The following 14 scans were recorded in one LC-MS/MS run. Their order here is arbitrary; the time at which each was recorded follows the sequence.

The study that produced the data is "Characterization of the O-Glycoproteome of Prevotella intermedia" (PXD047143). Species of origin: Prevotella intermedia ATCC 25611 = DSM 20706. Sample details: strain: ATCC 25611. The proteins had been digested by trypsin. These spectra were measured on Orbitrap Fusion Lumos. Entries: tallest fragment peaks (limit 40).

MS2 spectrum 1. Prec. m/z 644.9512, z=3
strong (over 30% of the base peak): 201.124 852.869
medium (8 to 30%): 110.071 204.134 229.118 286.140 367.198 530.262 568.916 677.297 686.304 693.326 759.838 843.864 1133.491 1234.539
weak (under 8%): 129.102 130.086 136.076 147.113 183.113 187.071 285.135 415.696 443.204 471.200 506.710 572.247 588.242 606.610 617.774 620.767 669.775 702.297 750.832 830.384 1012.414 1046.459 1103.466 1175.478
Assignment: DLGEFHTSSEHYYYGK - 99%
Interpreted peaks:
110.07,Imm-H
129.10,y1-H2O
130.09,y1-NH3
136.08,Imm-Y
147.11,y1
187.07,int(GE)
201.12,a2
204.13,y2
229.12,b2
285.14,int(FH)
286.14,b3
367.20,y3
415.70,y6++
471.20,int(GEFH)
530.26,y4
568.92,y14+++
606.61,y15+++
617.77,y10++
620.77,b11++
677.30,y11-H2O++
686.30,y11++
693.33,y5
702.30,b12++
750.83,y12-H2O++
759.84,y12++
830.38,y6
843.86,y14-H2O++
852.87,y14++
1046.46,y8
1103.47,b10
1133.49,y9
1234.54,y10
Eluted at 29.4 min

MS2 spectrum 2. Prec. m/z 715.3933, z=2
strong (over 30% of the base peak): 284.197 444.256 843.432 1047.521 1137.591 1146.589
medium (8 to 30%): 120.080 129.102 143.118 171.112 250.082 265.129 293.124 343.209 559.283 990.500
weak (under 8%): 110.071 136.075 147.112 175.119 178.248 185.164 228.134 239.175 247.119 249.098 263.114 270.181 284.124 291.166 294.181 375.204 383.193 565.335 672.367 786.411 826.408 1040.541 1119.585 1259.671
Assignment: GLIVGFGNLDTPAR - 99%
Interpreted peaks:
120.08,Imm-F
143.12,a2
171.11,b2
175.12,y1
228.13,int(NL)
270.18,int(IVG)
284.20,b3
343.21,y3
444.26,y4
559.28,y5
672.37,y6
786.41,y7
826.41,y8-NH3
843.43,y8
990.50,y9
1047.52,y10
1146.59,y11
1259.67,y12
Eluted at 45.0 min

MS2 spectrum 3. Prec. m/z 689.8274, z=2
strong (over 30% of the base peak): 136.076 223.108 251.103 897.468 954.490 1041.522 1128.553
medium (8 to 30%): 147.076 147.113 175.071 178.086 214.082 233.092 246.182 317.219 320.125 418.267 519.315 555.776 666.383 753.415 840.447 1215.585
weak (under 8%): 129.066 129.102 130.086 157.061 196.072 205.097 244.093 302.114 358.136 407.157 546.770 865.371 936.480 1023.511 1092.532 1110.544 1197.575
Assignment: YSSSGGSSFTTAVK - 99%
Interpreted peaks:
129.10,y1-H2O
130.09,y1-NH3
136.08,Imm-Y
147.08,int(SS-CO)
147.11,y1
157.06,int(SS-H2O)
175.07,int(SS)
223.11,a2
233.09,b2-H2O
246.18,y2
251.10,b2
317.22,y3
320.13,b3-H2O
407.16,b4-H2O
418.27,y4
519.32,y5
555.78,y12-H2O++
666.38,y6
753.42,y7
840.45,y8
897.47,y9
936.48,y10-H2O
954.49,y10
1023.51,y11-H2O
1041.52,y11
1110.54,y12-H2O
1128.55,y12
1197.58,y13-H2O
1215.59,y13
Eluted at 25.7 min

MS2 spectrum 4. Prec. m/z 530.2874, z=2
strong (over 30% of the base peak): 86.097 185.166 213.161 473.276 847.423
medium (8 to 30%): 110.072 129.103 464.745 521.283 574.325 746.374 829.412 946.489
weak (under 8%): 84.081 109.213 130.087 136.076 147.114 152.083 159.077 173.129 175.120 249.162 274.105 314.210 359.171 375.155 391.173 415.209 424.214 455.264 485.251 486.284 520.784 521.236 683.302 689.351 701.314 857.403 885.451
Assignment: IVTGDTPGTAK - 99%
Interpreted peaks:
84.08,Imm-K-NH3
86.10,Imm-L/I
129.10,y1-H2O
130.09,y1-NH3
147.11,y1
159.08,int(TG)
185.17,a2
213.16,b2
274.11,int(TGD)
314.21,b3
375.16,int(TGDT)
415.21,y9-H2O++
424.21,y9++
455.26,y5-H2O
464.75,y10-H2O++
473.28,y5
521.28,parent-H2O++
574.33,y6
689.35,y7
746.37,y8
829.41,y9-H2O
847.42,y9
946.49,y10
Eluted at 20.6 min

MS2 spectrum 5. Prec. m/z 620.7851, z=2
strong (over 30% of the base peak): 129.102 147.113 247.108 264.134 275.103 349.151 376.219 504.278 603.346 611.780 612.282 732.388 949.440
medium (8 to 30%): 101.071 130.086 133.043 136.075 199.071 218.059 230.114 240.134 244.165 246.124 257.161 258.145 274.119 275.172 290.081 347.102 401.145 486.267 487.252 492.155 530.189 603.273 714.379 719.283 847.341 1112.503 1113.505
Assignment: QYGC(cam)EVQTQK - 99%
Interpreted peaks:
101.07,a1
129.10,y1-H2O
130.09,y1-NH3
133.04,Imm-C(cam)
136.08,Imm-Y
147.11,y1
218.06,int(GC(cam))
230.11,int(QT)
257.16,y2-H2O
258.15,y2-NH3
264.13,a2
274.12,b2-H2O
275.10,b2-NH3
275.17,y2
290.08,int(C(cam)E)
347.10,int(GC(cam)E)
349.15,b3
376.22,y3
486.27,y4-H2O
487.25,y4-NH3
492.16,b4-NH3
504.28,y4
603.35,y5
611.78,parent-H2O++
714.38,y6-H2O
719.28,b6-H2O
732.39,y6
847.34,b7-H2O
949.44,y8
1112.50,y9
1113.51,y9 isotope
Eluted at 19.9 min

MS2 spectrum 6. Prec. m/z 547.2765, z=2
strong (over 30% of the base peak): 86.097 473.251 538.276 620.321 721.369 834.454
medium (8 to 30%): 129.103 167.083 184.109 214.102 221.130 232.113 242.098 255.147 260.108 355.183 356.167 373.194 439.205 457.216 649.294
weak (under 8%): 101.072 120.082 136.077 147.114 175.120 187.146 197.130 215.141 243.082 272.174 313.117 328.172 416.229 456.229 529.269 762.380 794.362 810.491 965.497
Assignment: QMITFGGSPR - 99%
Interpreted peaks:
86.10,Imm-L/I
101.07,a1
120.08,Imm-F
175.12,y1
187.15,int(IT-CO)
197.13,int(IT-H2O)
215.14,int(IT)
232.11,a2
242.10,b2-H2O
243.08,b2-NH3
255.15,y2-NH3
260.11,b2
272.17,y2
355.18,b3-H2O
356.17,b3-NH3
373.19,b3
416.23,y4
456.23,b4-H2O
457.22,b4-NH3
473.25,y5
538.28,parent-H2O++
620.32,y6
721.37,y7
834.45,y8
965.50,y9
Eluted at 30.8 min

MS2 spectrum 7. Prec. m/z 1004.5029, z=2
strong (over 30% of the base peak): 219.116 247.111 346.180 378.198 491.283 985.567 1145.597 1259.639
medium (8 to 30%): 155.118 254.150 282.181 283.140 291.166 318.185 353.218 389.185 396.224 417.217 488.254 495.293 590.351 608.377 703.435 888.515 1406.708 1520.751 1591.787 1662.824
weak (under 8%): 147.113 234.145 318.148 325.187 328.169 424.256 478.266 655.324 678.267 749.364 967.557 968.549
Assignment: M(ox)VVAANFNC(cam)PGQLVISGSK - 99%
Interpreted peaks:
147.11,y1
219.12,a2
234.15,y2
247.11,b2
282.18,b3-CH4SO
283.14,int(PGQ)
291.17,y3
318.19,a3
328.17,b3-H2O
346.18,b3
353.22,b4-CH4SO
378.20,y4
396.22,int(PGQL)
417.22,b4
424.26,b5-CH4SO
488.25,b5
491.28,y5
495.29,int(PGQLV)
590.35,y6
608.38,int(PGQLVI)
703.44,y7
749.36,b7
888.52,y9
967.56,y10-H2O
968.55,y10-NH3
985.57,y10
1145.60,y11
1259.64,y12
1406.71,y13
1520.75,y14
1591.79,y15
1662.82,y16
Eluted at 40.5 min

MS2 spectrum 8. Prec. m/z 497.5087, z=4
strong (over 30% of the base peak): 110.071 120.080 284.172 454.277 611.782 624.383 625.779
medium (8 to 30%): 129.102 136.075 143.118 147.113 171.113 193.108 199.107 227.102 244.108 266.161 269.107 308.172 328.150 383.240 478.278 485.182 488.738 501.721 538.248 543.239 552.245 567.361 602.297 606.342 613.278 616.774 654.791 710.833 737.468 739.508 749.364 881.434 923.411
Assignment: HMSEKYPETFIGIAVHK - 98%
Interpreted peaks:
110.07,Imm-H
120.08,Imm-F
129.10,y1-H2O
136.08,Imm-Y
143.12,int(IG-CO)
147.11,y1
171.11,int(IG)
199.11,int(PE-CO)
227.10,int(PE)
266.16,y2-H2O
269.11,b2
284.17,y2
308.17,int(AVH)
328.15,int(PET)
383.24,y3
454.28,y4
485.18,b4
501.72,b8++
543.24,b9-H2O++
552.25,b9++
567.36,y5
606.34,y11++
613.28,b5
616.77,b10-H2O++
624.38,y6
625.78,b10++
710.83,b12++
737.47,y7
Eluted at 31.3 min

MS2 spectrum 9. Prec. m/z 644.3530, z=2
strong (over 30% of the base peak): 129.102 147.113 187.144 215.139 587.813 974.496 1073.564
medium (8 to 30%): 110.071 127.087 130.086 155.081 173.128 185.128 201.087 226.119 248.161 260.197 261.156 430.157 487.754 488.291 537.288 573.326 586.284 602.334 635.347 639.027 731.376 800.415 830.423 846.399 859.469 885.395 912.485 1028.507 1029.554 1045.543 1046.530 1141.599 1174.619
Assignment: ITVDKENPMLK - 99%
Interpreted peaks:
129.10,y1-H2O
130.09,y1-NH3
147.11,y1
187.14,a2
215.14,b2
260.20,y2
487.75,y8++
488.29,y4
537.29,y9++
587.81,y10++
602.33,y5
635.35,parent-H2O++
731.38,y6
800.42,b7
859.47,y7
974.50,y8
1028.51,b9
1073.56,y9
1141.60,b10
1174.62,y10
Eluted at 26.0 min

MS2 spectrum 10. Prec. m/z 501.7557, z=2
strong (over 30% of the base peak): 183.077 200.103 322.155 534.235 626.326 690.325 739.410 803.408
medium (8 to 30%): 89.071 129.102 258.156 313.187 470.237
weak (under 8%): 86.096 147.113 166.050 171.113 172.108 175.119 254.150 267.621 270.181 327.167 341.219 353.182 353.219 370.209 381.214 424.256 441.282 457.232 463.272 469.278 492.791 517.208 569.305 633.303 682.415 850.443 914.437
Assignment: AQLGVPDM(ox)R - 99%
Interpreted peaks:
86.10,Imm-L/I
171.11,int(LG)
172.11,a2
175.12,y1
183.08,b2-NH3
200.10,b2
254.15,int(GVP)
258.16,y2-CH4SO
267.62,y4++
270.18,int(LGV)
313.19,b3
322.16,y2
353.18,b4-NH3
370.21,b4
441.28,a5
457.23,y8-H2O++
469.28,b5
470.24,y4-CH4SO
517.21,y4-NH3
534.24,y4
569.31,y5-CH4SO
626.33,y6-CH4SO
633.30,y5
690.33,y6
739.41,y7-CH4SO
803.41,y7
914.44,y8-NH3
Eluted at 24.8 min

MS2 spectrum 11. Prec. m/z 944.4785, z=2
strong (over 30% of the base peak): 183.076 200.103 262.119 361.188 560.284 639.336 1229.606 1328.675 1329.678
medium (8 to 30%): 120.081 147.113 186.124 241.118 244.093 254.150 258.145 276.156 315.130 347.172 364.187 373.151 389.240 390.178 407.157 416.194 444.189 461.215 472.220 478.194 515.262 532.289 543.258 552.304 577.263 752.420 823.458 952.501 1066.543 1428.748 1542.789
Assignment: AQFNVVYNEAISYLEK - 99%
Interpreted peaks:
120.08,Imm-F
147.11,y1
183.08,b2-NH3
200.10,b2
244.09,int(NE)
258.15,y2-H2O
262.12,int(FN)
276.16,y2
315.13,int(NEA)
347.17,b3
361.19,int(FNV)
364.19,int(ISY)
389.24,y3
390.18,int(QFN)
407.16,int(YNE)
444.19,b4-NH3
461.22,b4
478.19,int(YNEA)
532.29,a5
543.26,b5-NH3
552.30,y4
560.28,b5
639.34,y5
752.42,y6
823.46,y7
952.50,y8
1066.54,y9
1229.61,y10
1328.68,y11
1329.68,y11 isotope
Eluted at 51.1 min

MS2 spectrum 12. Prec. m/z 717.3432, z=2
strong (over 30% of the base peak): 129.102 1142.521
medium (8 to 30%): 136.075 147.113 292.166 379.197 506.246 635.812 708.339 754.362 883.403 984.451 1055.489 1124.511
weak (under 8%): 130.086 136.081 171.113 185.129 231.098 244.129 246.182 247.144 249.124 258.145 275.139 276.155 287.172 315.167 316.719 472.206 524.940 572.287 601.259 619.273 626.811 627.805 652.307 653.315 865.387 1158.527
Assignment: YKSATETFTEEK - 99%
Interpreted peaks:
129.10,y1-H2O
130.09,y1-NH3
136.08,Imm-Y
147.11,y1
231.10,int(TE)
249.12,int(TF)
258.15,y2-H2O
275.14,b2-NH3
276.16,y2
287.17,int(KSA)
292.17,b2
379.20,b3
506.25,y4
626.81,y11-H2O++
635.81,y11++
653.32,y5
708.34,parent-H2O++
754.36,y6
865.39,y7-H2O
883.40,y7
984.45,y8
1055.49,y9
1124.51,y10-H2O
1142.52,y10
1158.53,b10
Eluted at 22.3 min

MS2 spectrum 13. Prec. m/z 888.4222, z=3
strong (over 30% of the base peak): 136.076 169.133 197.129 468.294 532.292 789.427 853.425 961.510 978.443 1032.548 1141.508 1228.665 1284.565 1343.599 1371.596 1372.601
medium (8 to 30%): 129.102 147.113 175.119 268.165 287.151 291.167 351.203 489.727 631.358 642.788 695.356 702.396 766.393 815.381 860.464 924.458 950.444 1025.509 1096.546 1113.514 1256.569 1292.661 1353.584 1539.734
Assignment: FRPNEGNYYESPIATASAYPLM(ox)R - 99%
Interpreted peaks:
136.08,Imm-Y
175.12,y1
287.15,b2-NH3
468.29,y4-CH4SO
489.73,b8++
532.29,y4
631.36,y5-CH4SO
695.36,y5
702.40,y6-CH4SO
766.39,y6
789.43,y7-CH4SO
815.38,b7
853.43,y7
860.46,y8-CH4SO
924.46,y8
950.44,a8
961.51,y9-CH4SO
978.44,b8
1025.51,y9
1032.55,y10-CH4SO
1096.55,y10
1113.51,a9
1141.51,b9
Eluted at 38.2 min

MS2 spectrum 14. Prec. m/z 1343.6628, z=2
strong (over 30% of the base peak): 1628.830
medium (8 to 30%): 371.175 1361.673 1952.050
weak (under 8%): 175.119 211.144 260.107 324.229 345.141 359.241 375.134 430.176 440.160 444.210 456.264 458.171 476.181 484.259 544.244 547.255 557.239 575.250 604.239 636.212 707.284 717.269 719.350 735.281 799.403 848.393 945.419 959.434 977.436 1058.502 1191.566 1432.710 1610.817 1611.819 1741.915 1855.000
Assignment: MGATDVC(cam)PLIPVAGITLEEC(cam)AELAR - 99%
Interpreted peaks:
175.12,y1
211.14,int(PL)
260.11,b3
324.23,int(PLI)
345.14,int(GATD)
359.24,y3
371.18,int(C(cam)PL)
375.13,int(DVC(cam))
458.17,b5-H2O
476.18,b5
484.26,int(C(cam)PLI)
547.26,a6
557.24,b6-H2O
575.25,b6
707.28,a7
717.27,b7-H2O
719.35,y6
735.28,b7
848.39,y7
945.42,b9
959.43,y8-H2O
977.44,y8
1058.50,b10
1191.57,y10
1361.67,y12
1432.71,y13
1610.82,y15-H2O
1611.82,y15-H2O isotope
1628.83,y15
1741.92,y16
1855.00,y17
1952.05,y18
Eluted at 57.0 min